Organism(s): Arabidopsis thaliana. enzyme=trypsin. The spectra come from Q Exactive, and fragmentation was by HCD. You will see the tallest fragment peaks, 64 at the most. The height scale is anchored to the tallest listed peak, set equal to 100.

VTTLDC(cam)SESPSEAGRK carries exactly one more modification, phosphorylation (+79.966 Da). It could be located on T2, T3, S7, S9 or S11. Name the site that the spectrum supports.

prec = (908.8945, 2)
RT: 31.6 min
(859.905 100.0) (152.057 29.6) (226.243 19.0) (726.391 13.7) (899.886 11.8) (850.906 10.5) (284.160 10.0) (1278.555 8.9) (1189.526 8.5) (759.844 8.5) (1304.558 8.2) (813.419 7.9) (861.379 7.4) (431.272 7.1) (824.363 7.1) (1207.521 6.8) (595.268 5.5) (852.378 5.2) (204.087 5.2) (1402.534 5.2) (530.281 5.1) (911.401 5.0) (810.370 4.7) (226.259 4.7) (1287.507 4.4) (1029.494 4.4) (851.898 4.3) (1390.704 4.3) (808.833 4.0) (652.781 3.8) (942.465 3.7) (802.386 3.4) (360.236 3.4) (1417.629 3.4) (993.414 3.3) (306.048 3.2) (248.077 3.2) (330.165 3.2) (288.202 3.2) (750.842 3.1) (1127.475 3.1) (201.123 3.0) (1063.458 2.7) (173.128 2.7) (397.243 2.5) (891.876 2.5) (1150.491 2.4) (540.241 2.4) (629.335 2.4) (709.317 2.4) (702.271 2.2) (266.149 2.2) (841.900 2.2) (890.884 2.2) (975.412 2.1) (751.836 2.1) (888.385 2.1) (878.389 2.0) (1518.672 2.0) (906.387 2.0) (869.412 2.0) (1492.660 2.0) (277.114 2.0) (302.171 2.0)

S11, not S9, is consistent with y7 at 824.363 and b9 at 993.414. The fragment evidence, y7 at 824.363, y8 at 911.401 and b9 at 993.414, agrees with S11 but not with S7. Putting the modification on S11 matches b5 at 530.281, y7 at 824.363 and y12 at 1402.534; putting it on T3 does not. The peptide is VTTLDC(cam)SESPS(ph)EAGRK, with the modification on S11.

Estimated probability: 0.99
Fragment annotation: p-H3PO4++ at 859.905, y7-H3PO4 at 726.391, p-H2O++ at 899.886, b3-H2O at 284.160, y11-H3PO4 at 1189.526, y14-H3PO4++ at 759.844, y12-H3PO4 at 1304.558, y8-H3PO4 at 813.419, y4 at 431.272, y7 at 824.363, y11-H3PO4++ at 595.268, y12 at 1402.534, b5 at 530.281, y8 at 911.401, y15-H3PO4++ at 810.370, y11 at 1287.507, y10-H3PO4 at 1029.494, y14++ at 808.833, y12-H3PO4++ at 652.781, y9-H3PO4 at 942.465, y3 at 360.236, y13-H3PO4 at 1417.629, b9 at 993.414, internal TLD at 330.165, y10 at 1127.475, b2 at 201.123, a2 at 173.128, b4-H2O at 397.243, y6-H3PO4 at 629.335, b9-H2O at 975.412, b8-H2O at 888.385, a8 at 878.389, y14-H3PO4 at 1518.672, b8 at 906.387, b3 at 302.171